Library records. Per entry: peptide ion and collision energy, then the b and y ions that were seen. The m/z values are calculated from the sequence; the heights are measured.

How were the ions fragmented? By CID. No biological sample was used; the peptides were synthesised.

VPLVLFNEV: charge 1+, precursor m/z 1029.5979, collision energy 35
310.213 ... 7 b_3
361.172 ... 3 y_3
409.281 ... 4 b_4
508.240 ... 3 y_4
522.365 ... 22 b_5
621.324 ... 13 y_5
669.433 ... 39 b_6
720.393 ... 10 y_6
783.476 ... 34 b_7
833.477 ... 3 y_7
912.519 ... 100 b_8
930.529 ... 13 y_8

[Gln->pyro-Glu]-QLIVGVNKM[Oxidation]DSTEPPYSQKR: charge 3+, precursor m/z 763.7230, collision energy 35
303.214 ... 2 y_2
338.207 ... 16 b_3
341.188 ... 2 y_5++
389.714 ... 13 y_6++
431.272 ... 2 y_3
437.276 ... 12 b_4
438.240 ... 100 y_7++
494.297 ... 34 b_5
502.762 ... 3 y_8++
518.305 ... 12 y_4
549.287 ... 5 b_10++
553.285 ... 3 y_9++
592.803 ... 6 b_11++
593.366 ... 13 b_6
596.801 ... 25 y_10++
654.315 ... 3 y_11++
681.368 ... 16 y_5
707.409 ... 3 b_7
707.848 ... 11 b_13++
756.374 ... 1 b_14++
778.421 ... 35 y_6
791.880 ... 3 y_13++
804.901 ... 6 b_15++
835.504 ... 3 b_8
848.902 ... 30 y_14++
875.473 ... 96 y_7
886.432 ... 3 b_16++
898.436 ... 9 y_15++
926.947 ... 52 y_16++
929.948 ... 3 b_17++
976.481 ... 19 y_17++
982.539 ... 6 b_9
993.977 ... 2 b_18++
1004.516 ... 10 y_8
1033.023 ... 2 y_18++
1058.025 ... 3 b_19++
1089.565 ... 1 y_19++
1097.566 ... 18 b_10
1105.564 ... 4 y_9
1184.598 ... 4 b_11
1192.596 ... 2 y_10
1414.688 ... 14 b_13

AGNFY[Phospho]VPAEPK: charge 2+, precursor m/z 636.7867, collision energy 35
243.109 ... 12 b_3
244.166 ... 24 y_2
373.208 ... 6 y_3
390.177 ... 17 b_4
442.202 ... 1 y_7++
444.245 ... 2 y_4
541.298 ... 81 y_5
572.757 ... 38 y_9++
601.268 ... 13 y_10++
640.366 ... 4 y_6
732.275 ... 49 b_6
829.328 ... 1 b_7
883.396 ... 100 y_7
900.365 ... 7 b_8
1029.408 ... 42 b_9
1030.464 ... 34 y_8
1126.460 ... 1 b_10
1144.507 ... 1 y_9

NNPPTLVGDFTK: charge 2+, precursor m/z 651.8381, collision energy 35
229.093 ... 4 b_2
326.146 ... 2 b_3
395.229 ... 1 y_3
537.795 ... 100 y_10++
567.277 ... 10 y_5
594.817 ... 3 y_11++
637.330 ... 2 b_6
666.346 ... 4 y_6
736.399 ... 2 b_7
779.430 ... 2 y_7
977.530 ... 7 y_9
1074.583 ... 30 y_10

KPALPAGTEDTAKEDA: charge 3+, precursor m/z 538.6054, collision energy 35
205.082 ... 6 y_2
226.155 ... 2 b_2
254.168 ... 2 b_5++
289.687 ... 7 b_6++
297.192 ... 2 b_3
317.656 ... 5 y_6++
318.197 ... 3 b_7++
334.124 ... 20 y_3
368.721 ... 56 b_8++
375.169 ... 13 y_7++
410.276 ... 19 b_4
433.243 ... 27 b_9++
439.691 ... 7 y_8++
462.219 ... 15 y_4
490.214 ... 7 y_9++
490.756 ... 40 b_10++
507.329 ... 12 b_5
518.725 ... 31 y_10++
533.257 ... 3 y_5
554.244 ... 3 y_11++
576.798 ... 7 b_12++
578.366 ... 9 b_6
602.770 ... 11 y_12++
634.304 ... 22 y_6
635.388 ... 32 b_7
640.846 ... 22 b_13++
659.312 ... 2 y_13++
694.831 ... 5 y_14++
705.367 ... 22 b_14++
736.435 ... 12 b_8
743.357 ... 6 y_15++
749.331 ... 29 y_7
762.881 ... 100 b_15++
865.478 ... 4 b_9
878.374 ... 6 y_8
980.505 ... 2 b_10
1152.589 ... 1 b_12

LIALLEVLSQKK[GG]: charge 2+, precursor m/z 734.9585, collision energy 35
227.175 ... 2 b_2
261.156 ... 10 y_1
298.213 ... 6 b_3
389.251 ... 18 y_2
408.751 ... 3 y_6++
411.297 ... 8 b_4
473.272 ... 1 y_7++
517.309 ... 6 y_3
524.381 ... 6 b_5
586.356 ... 6 y_9++
604.341 ... 100 y_4
604.884 ... 14 b_11++
621.874 ... 17 y_10++
653.423 ... 7 b_6
678.417 ... 41 y_11++
717.425 ... 41 y_5
752.492 ... 14 b_7
816.494 ... 11 y_6
865.576 ... 11 b_8
945.536 ... 20 y_7
952.608 ... 3 b_9
1058.620 ... 12 y_8
1080.666 ... 29 b_10
1171.704 ... 2 y_9
1208.761 ... 12 b_11
1242.742 ... 2 y_10

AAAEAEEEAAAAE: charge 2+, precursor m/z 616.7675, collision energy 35
214.119 ... 2 b_3
219.098 ... 27 y_2
290.135 ... 18 y_3
343.161 ... 6 b_4
361.172 ... 13 y_4
414.198 ... 8 b_5
432.209 ... 13 y_5
543.241 ... 100 b_6
561.251 ... 16 y_6
672.284 ... 16 b_7
690.294 ... 24 y_7
801.326 ... 23 b_8
819.337 ... 13 y_8
872.363 ... 23 b_9
890.374 ... 8 y_9
943.400 ... 61 b_10
1014.437 ... 95 b_11
1019.416 ... 4 y_10
1085.475 ... 93 b_12